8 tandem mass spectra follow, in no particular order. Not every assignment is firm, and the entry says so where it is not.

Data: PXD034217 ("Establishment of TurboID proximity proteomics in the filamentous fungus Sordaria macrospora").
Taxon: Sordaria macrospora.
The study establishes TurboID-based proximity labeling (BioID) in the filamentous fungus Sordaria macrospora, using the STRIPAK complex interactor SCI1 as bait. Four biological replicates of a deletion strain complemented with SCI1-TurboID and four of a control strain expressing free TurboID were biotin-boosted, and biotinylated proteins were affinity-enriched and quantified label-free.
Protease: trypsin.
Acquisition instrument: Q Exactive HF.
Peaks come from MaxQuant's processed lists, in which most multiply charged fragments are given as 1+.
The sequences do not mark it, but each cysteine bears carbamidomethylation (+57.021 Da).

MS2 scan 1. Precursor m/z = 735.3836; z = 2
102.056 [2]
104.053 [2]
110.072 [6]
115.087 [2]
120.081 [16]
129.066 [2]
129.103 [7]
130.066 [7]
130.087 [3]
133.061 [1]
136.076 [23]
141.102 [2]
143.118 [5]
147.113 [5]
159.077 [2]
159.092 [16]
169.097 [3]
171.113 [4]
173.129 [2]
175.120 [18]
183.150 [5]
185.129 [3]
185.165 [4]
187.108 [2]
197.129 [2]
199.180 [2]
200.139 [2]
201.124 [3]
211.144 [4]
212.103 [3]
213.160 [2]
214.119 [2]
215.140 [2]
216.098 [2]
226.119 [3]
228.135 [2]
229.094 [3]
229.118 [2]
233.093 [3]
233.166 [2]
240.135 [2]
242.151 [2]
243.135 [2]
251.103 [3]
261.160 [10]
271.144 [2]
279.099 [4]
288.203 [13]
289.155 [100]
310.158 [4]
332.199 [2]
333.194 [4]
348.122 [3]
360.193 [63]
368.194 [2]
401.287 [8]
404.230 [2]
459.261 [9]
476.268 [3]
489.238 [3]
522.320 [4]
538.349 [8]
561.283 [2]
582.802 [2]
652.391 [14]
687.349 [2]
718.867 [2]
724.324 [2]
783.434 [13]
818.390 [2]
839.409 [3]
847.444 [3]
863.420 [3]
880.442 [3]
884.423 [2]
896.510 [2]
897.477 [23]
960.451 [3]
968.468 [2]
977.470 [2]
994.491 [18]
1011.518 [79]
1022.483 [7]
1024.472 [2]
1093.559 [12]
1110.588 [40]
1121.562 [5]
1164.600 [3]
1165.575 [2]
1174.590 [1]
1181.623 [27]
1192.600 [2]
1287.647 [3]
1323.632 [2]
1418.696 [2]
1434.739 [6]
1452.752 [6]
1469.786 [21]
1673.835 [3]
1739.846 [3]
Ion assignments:
mz,ion
175.120,y1 +R
288.203,y2 +L
401.287,y3 +I
538.349,y4 +H
652.391,y5 +N
783.434,y6 +M
897.477,y7 +N
1011.518,y8 +N
1110.588,y9 +V
1181.623,y10 +A
289.155,b2 +(fo)-FL
360.193,b3 +A
459.261,b4 +V
687.349,b6 +NN
818.390,b7 +M
880.442,y7-NH3
994.491,y8-NH3
1093.559,y9-NH3
1164.600,y10-NH3
582.802,y10-NH3^2
271.144,b2-H2O
261.160,a2
332.199,a3
143.118,int. AV-CO
171.113,int. AV
185.129,int. LA
214.119,int. VN
229.094,int. NN
104.053,immonium M
110.072,immonium H
120.081,immonium F
Peptide matches:
  (fo)-FLAVNNMNHILR (prob. 85%)
  another sequence or form (prob. 15%)

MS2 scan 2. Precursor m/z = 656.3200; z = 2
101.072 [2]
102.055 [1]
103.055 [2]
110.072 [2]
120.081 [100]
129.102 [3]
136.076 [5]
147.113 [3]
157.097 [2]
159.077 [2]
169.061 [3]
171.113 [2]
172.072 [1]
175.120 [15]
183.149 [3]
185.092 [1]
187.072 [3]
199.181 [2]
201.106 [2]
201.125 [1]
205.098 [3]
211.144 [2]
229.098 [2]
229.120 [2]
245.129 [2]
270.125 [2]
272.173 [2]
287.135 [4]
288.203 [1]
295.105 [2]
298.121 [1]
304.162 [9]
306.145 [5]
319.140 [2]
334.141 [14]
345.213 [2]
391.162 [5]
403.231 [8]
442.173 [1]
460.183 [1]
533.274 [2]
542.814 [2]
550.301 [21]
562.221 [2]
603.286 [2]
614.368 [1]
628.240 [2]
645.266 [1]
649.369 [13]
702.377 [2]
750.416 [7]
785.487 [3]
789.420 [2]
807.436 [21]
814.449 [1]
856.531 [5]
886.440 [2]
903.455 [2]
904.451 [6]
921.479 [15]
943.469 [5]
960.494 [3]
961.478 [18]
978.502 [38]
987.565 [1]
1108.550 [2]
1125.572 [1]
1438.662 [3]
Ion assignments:
mz,ion
175.120,y1 +R
304.162,y2 +E
403.231,y3 +V
550.301,y4 +F
649.369,y5 +V
750.416,y6 +T
807.436,y7 +G
921.479,y8 +N
978.502,y9 +G
1125.572,y10 +F
187.072,b2 +(fo)-SA
334.141,b3 +F
391.162,b4 +G
562.221,b6 +NG
287.135,y2-NH3
533.274,y4-NH3
789.420,y7-H2O
904.451,y8-NH3
960.494,y9-H2O
961.478,y9-NH3
1108.550,y10-NH3
169.061,b2-H2O
645.266,b7-H2O
159.077,a2
306.145,a3
172.072,int. GN
201.125,int. TV
205.098,int. FG
229.120,int. VE
319.140,int. FGN
102.055,immonium E
120.081,immonium F
Peptide matches:
  (fo)-SAFGNGTVFVER (prob. 85%)
  S(fo)AFGNGTVFVER (prob. 5%)

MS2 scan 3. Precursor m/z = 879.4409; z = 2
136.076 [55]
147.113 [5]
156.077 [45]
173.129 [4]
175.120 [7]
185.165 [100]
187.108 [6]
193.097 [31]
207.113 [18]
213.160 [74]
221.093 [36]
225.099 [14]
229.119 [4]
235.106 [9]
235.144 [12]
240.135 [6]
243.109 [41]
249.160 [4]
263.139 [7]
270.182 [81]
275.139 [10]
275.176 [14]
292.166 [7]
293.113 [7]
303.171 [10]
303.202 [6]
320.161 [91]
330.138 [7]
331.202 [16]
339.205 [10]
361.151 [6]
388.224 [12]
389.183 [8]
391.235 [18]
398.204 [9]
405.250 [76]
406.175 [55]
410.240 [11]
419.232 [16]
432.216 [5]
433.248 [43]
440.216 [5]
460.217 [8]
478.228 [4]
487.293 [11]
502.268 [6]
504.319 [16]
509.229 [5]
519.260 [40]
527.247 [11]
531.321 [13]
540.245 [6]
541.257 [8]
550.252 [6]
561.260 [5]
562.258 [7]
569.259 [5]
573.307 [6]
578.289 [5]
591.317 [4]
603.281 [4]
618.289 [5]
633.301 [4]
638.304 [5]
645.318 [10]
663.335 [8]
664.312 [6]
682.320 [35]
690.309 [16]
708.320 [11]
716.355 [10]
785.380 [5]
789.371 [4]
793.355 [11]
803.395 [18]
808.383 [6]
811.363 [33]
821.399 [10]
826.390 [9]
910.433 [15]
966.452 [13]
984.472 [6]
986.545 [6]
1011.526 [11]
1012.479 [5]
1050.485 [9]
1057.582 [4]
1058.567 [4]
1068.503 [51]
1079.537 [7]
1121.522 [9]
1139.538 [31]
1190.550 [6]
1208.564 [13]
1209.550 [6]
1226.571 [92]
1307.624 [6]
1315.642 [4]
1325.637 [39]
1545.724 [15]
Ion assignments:
mz,ion
156.077,y1 +H
243.109,y2 +S
406.175,y3 +Y
519.260,y4 +L
682.320,y5 +Y
811.363,y6 +E
910.433,y7 +V
1068.503,y9 +GT
1139.538,y10 +A
1226.571,y11 +S
1325.637,y12 +V
1545.724,y14 +GY
213.160,b2 +LV
270.182,b3 +G
433.248,b4 +Y
225.099,y2-H2O
664.312,y5-H2O
793.355,y6-H2O
1050.485,y9-H2O
1121.522,y10-H2O
1208.564,y11-H2O
1307.624,y12-H2O
185.165,a2
405.250,a4
187.108,int. VS
193.097,int. GY-CO
221.093,int. GY
229.119,int. VE
235.144,int. YV-CO
263.139,int. YV
293.113,int. EY
320.161,int. VGY
419.232,int. VGYV
440.216,int. YLY
527.247,int. YLYS
569.259,int. EYLY
136.076,immonium Y
Peptide matches:
  LVGYVSAGTVEYLYSH (prob. 99%)

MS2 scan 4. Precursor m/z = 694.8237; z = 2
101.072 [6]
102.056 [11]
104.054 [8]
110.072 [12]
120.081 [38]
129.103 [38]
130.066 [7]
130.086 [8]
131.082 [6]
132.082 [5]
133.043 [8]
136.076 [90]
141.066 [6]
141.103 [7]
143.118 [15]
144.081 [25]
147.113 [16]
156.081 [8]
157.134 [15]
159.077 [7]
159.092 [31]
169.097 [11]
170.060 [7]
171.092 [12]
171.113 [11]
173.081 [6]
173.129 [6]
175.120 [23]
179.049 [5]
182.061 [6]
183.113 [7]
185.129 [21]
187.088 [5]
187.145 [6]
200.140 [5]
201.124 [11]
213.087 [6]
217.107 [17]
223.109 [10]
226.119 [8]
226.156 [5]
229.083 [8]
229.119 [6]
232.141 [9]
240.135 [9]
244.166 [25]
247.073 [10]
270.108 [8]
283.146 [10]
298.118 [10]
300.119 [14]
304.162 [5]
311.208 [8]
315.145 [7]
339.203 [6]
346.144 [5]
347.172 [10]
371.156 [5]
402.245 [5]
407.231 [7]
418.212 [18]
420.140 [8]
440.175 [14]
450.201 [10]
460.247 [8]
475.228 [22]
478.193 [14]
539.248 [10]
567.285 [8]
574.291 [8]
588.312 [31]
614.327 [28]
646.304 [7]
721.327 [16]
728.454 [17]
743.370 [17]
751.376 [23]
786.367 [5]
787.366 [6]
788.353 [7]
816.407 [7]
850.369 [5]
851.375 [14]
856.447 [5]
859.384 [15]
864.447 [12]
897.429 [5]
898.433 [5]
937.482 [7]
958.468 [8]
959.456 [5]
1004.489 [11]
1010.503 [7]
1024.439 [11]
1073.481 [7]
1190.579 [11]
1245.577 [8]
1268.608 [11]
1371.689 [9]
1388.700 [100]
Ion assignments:
mz,ion
147.113,y1 +K
788.353,y6
859.384,y7 +A
1073.481,y9 +DV
185.129,b2 +IA
129.103,y1-H2O
130.086,y1-NH3
157.134,a2
102.056,immonium E
104.054,immonium M
120.081,immonium F
136.076,immonium Y
Peptide matches:
  IAMDVAS(fo)SEFYK (prob. 35%)
  IAMDVASS(fo)EFYK (prob. 35%)
  another sequence or form (prob. 30%)

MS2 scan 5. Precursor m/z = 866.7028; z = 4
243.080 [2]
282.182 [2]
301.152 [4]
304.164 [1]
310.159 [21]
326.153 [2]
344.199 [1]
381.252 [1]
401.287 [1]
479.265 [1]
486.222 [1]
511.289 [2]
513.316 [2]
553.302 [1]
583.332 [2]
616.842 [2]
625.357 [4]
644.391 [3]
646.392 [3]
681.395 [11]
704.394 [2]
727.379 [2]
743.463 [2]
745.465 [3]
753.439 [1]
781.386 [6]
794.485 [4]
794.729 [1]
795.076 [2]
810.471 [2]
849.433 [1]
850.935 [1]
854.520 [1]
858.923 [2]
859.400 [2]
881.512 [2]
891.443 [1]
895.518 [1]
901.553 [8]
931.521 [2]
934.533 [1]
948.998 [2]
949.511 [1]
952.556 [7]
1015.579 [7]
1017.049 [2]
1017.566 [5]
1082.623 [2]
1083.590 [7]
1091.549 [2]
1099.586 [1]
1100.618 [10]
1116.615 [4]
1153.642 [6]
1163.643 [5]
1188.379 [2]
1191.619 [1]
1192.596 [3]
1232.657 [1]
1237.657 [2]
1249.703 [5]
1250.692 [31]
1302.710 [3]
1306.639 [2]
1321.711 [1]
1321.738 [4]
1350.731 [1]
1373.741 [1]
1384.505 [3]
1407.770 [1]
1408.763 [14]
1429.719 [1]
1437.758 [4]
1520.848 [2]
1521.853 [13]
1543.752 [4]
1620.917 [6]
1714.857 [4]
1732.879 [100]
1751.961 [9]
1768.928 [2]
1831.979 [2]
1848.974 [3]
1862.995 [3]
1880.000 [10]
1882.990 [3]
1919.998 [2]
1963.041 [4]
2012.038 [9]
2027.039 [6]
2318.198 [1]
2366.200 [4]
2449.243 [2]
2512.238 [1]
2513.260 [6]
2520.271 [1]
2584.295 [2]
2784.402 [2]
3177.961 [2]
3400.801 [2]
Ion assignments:
mz,ion
646.392,y6
745.465,y7 +V
901.553,y9 +GV
1015.579,y10 +N
1249.703,y12 +PH
625.357,y12^2
1407.770,y14 +SA
704.394,y14^2
1520.848,y15 +I
810.471,y16^2 +V
2027.039,y19 +MEM(ox)
2512.238,y21 +MK(bio)
301.152,b3 +KGD
511.289,b5 +PL
681.395,b7 +AV
794.485,b8 +L
881.512,b9 +S
952.556,b10 +A
1083.590,b11 +M
1437.758,b12 +K(bio)
849.433,b14^2 +ME
2449.243,b21
1232.657,y12-NH3
616.842,y12-NH3^2
1302.710,y13-H2O
1963.041,y19-CH4SO
934.533,b10-H2O
282.182,int. PLA
381.252,int. PLAV
Peptide matches:
  KGDPLAVLSAMK(bio)MEM(ox)VISAPHNGVVSTLAVR (prob. 60%)
  KGDPLAVLSAMK(bio)M(ox)EMVISAPHNGVVSTLAVR (prob. 25%)
  another sequence or form (prob. 15%)

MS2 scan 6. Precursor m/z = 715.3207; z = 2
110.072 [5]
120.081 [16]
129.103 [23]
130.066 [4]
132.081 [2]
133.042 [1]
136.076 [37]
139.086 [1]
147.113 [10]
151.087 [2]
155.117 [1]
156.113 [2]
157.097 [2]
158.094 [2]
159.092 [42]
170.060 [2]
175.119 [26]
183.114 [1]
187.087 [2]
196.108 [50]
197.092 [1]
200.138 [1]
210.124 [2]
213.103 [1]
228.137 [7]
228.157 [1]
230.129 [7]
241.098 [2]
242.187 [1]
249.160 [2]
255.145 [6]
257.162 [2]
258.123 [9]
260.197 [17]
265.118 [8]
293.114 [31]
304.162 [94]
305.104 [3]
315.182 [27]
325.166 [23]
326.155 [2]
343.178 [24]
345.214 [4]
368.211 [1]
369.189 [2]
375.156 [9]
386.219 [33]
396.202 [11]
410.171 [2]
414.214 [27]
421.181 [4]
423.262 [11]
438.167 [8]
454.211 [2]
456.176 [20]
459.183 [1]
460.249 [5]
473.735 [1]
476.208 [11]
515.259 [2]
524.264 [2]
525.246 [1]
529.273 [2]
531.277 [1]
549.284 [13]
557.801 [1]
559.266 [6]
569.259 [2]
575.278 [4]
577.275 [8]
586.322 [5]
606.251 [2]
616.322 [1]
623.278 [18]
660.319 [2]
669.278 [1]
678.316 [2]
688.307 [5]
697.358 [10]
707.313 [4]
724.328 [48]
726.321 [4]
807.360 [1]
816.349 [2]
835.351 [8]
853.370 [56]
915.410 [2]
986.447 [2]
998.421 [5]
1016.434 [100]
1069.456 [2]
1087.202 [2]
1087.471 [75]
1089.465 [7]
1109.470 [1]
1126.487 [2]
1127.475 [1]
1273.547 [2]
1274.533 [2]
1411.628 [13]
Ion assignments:
mz,ion
175.119,y1 +R
304.162,y2 +E
476.208,y4 +GD
623.278,y5 +F
724.328,y6 +T
853.370,y7 +E
1016.434,y8 +Y
1087.471,y9 +A
1273.547,y10 +W
157.097,b1 +(fo)-K
343.178,b2 +W
414.214,b3 +A
577.275,b4 +Y
1126.487,b9
158.094,y1-NH3
459.183,y4-NH3
606.251,y5-NH3
998.421,y8-H2O
1069.456,y9-H2O
325.166,b2-H2O
396.202,b3-H2O
559.266,b4-H2O
688.307,b5-H2O
129.103,a1
315.182,a2
386.219,a3
549.284,a4
230.129,int. WA-CO
258.123,int. WA
265.118,int. YE-CO
293.114,int. YE
120.081,immonium F
136.076,immonium Y
159.092,immonium W
Peptide matches:
  (fo)-KWAYETFGDER (prob. 65%)
  K(fo)WAYETFGDER (prob. 25%)

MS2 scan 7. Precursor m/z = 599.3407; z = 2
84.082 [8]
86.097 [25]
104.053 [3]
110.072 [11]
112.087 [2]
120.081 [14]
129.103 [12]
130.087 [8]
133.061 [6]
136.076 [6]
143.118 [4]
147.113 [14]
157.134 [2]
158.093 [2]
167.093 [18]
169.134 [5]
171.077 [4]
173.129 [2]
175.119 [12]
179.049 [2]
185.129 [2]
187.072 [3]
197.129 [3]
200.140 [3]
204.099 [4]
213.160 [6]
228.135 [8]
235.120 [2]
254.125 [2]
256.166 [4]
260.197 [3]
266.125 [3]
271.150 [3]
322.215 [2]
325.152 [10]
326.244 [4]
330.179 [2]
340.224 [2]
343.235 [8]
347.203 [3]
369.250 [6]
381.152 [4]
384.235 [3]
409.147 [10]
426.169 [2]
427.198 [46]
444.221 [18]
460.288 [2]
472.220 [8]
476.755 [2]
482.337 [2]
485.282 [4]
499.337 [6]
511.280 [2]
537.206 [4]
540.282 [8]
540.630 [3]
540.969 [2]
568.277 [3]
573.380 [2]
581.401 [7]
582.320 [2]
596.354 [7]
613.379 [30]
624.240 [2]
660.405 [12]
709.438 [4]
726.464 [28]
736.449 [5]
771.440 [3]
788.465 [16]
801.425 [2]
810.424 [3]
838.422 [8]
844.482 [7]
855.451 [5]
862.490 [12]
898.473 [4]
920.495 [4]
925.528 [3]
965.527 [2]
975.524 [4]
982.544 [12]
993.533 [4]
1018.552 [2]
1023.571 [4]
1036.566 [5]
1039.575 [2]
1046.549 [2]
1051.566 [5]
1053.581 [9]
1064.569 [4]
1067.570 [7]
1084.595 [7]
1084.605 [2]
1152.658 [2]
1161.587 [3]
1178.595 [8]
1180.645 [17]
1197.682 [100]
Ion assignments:
mz,ion
147.113,y1 +K
343.235,y3 +PV
499.337,y4 +R
613.379,y5 +N
726.464,y6 +I
1084.595,y9 +D(-h2o)NF
325.152,b3 +LD(-h2o)N
472.220,b4 +F
855.451,b7 +INR
476.755,b8^2 +P
1051.566,b9 +V
129.103,y1-H2O
130.087,y1-NH3
596.354,y5-NH3
709.438,y6-NH3
1067.570,y9-NH3
568.277,b5-NH3
838.422,b7-NH3
1023.571,a9
1197.682,prec
384.235,int. INR
84.082,immonium K-NH3
86.097,immonium L/I
112.087,immonium R-NH3
120.081,immonium F
Peptide matches:
  LD(-h2o)NFINRPVK (prob. 70%)
  another sequence or form (prob. 30%)

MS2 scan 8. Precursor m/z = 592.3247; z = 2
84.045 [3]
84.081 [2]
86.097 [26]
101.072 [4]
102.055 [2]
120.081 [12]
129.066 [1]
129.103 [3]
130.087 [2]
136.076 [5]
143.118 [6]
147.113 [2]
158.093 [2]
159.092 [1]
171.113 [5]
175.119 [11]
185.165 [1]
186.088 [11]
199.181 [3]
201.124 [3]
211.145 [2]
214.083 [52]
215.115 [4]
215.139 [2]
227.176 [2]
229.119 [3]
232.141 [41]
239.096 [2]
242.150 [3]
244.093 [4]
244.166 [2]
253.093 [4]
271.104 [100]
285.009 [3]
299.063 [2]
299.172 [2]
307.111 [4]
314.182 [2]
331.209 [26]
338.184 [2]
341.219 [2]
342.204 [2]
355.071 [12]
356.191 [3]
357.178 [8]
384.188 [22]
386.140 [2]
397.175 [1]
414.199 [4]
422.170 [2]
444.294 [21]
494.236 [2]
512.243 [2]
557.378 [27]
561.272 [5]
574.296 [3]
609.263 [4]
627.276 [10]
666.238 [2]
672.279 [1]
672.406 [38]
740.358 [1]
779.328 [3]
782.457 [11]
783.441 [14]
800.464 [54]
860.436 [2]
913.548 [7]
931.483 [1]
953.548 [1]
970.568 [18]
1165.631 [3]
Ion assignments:
mz,ion
175.119,y1 +R
232.141,y2 +G
331.209,y3 +V
444.294,y4 +L
557.378,y5 +L
672.406,y6 +D
800.464,y7 +Q
913.548,y8 +L
970.568,y9 +G
214.083,b3 +(fo)-GGA
271.104,b4 +G
384.188,b5 +L
512.243,b6 +Q
627.276,b7 +D
740.358,b8 +L
158.093,y1-NH3
215.115,y2-NH3
314.182,y3-NH3
782.457,y7-H2O
783.441,y7-NH3
953.548,y9-NH3
253.093,b4-H2O
494.236,b6-H2O
609.263,b7-H2O
186.088,a3
356.191,a5
129.066,int. GA
143.118,int. GL-CO
171.113,int. GL
199.181,int. LL-CO
201.124,int. DL-CO
227.176,int. LL
229.119,int. DL
242.150,int. LQ
244.093,int. QD
299.172,int. GLQ
342.204,int. DLL
357.178,int. LQD
414.199,int. GLQD
84.045,immonium Q-NH3
86.097,immonium L/I
101.072,immonium Q
Peptide matches:
  (fo)-GGAGLQDLLVGR (prob. 90%)